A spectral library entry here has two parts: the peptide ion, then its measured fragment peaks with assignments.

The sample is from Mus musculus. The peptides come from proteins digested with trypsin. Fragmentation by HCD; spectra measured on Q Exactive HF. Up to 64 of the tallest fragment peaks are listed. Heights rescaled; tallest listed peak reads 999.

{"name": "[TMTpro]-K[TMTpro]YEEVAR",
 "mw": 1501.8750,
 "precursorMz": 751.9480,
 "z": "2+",
 "Mz": [112.088, 116.071, 158.093, 175.120, 229.130, 230.171, 232.178, 233.181, 246.157, 305.215, 345.225, 474.268, 515.316, 565.842, 576.383, 579.839, 603.312, 615.375, 629.372, 664.893, 673.898, 721.932, 737.519, 742.942, 743.434, 766.376, 997.533, 998.532, 1003.549, 1029.626, 1096.606, 1101.621, 1102.624, 1158.671, 1167.638, 1172.656, 1173.661, 1185.656, 1198.680, 1252.694, 1255.699, 1257.741, 1270.715, 1273.723, 1281.723, 1282.720, 1285.730, 1287.738, 1313.724, 1323.735, 1324.727, 1327.736, 1328.732, 1330.744, 1340.760, 1341.752, 1342.751, 1345.761, 1347.769, 1369.748, 1370.746, 1371.749, 1373.756, 1376.765],
 "rel_int": [34, 19, 27, 321, 19, 94, 23, 47, 46, 38, 196, 220, 21, 23, 19, 107, 32, 27, 68, 31, 27, 59, 54, 20, 130, 83, 25, 29, 26, 49, 30, 21, 36, 75, 37, 25, 35, 21, 50, 21, 32, 39, 67, 117, 27, 34, 20, 28, 21, 62, 198, 61, 95, 171, 284, 884, 999, 573, 814, 40, 55, 64, 57, 45],
 "assignment": ["imm. R-NH3", "", "y(1)-NH3+", "y(1)+", "y(2)-NH3+", "", "", "", "y(2)+", "tag ion", "y(3)+", "y(4)+", "", "", "", "b(4)++", "y(5)+", "", "b(5)++", "b(6)++", "", "", "b(1)+", "p-H2O++", "p-NH3++", "y(6)+", "", "", "", "b(3)+", "", "", "", "b(4)+", "", "", "", "", "", "", "", "b(5)+", "", "", "", "", "", "", "", "", "", "", "", "", "", "", "", "", "", "", "", "", "", ""]}
Confidence: 0.99